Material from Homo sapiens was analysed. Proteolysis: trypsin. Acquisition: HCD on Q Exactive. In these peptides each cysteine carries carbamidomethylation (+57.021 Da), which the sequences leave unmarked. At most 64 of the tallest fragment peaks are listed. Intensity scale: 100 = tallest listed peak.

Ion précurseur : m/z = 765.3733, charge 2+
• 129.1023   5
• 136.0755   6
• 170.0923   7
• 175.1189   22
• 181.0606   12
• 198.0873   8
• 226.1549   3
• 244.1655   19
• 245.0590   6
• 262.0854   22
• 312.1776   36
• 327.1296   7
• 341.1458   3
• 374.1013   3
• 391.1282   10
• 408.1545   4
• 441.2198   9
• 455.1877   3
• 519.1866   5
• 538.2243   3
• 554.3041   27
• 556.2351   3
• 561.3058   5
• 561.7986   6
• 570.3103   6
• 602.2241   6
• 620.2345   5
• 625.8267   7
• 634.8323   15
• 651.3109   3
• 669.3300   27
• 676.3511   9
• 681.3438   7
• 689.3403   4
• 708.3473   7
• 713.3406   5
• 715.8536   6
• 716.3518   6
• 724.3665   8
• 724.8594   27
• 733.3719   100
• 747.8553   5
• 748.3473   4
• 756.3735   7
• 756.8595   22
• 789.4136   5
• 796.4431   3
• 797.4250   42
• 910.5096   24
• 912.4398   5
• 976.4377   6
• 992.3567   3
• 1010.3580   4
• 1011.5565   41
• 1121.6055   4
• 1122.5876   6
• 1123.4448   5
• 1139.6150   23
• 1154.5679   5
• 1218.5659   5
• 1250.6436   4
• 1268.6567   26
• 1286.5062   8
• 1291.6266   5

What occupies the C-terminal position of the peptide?
Arginine, R.

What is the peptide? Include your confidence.
1. NM[Oxidation]EQTIKDLQ[Deamidated]HR 0.99

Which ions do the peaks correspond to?
ion	m/z
y1	175.1189
b2-CH4SO	198.0873
b2-NH3	245.0590
b2	262.0854
y2	312.1776
b3-CH4SO	327.1296
b3-NH3	374.1013
b3	391.1282
y3	441.2198
b4-CH4SO	455.1877
b4	519.1866
y4	554.3041
b5-CH4SO	556.2351
y9-H2O++	561.3058
y9-NH3++	561.7986
y9++	570.3103
b5-H2O	602.2241
b5	620.2345
y10-H2O++	625.8267
y10++	634.8323
y5	669.3300
y11-CH4SO++	676.3511
y11++	708.3473
parent-CH4SO++	733.3719
parent-H2O++	756.3735
parent-NH3++	756.8595
y6	797.4250
y7	910.5096
b8-CH4SO	912.4398
b8	976.4377
y8	1011.5565
y9-H2O	1121.6055
y9-NH3	1122.5876
y9	1139.6150
b10-CH4SO	1154.5679
b10	1218.5659
y10-H2O	1250.6436
y10	1268.6567
b11-CH4SO	1291.6266

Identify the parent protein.
Myosin-6 (MYH6, P13533), residues 1787 to 1798 (other genes whose proteins hold it: 1).

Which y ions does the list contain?
y1, y2, y3, y4, y5, y6, y7, y8, y9, y10 and y11.

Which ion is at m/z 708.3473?
The signal at m/z 708.3473 corresponds to y11++, namely the last 11 residues (MEQTIKDLQHR), charge 2+.

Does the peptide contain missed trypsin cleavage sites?
The chain stayed uncut after K7, which makes 1.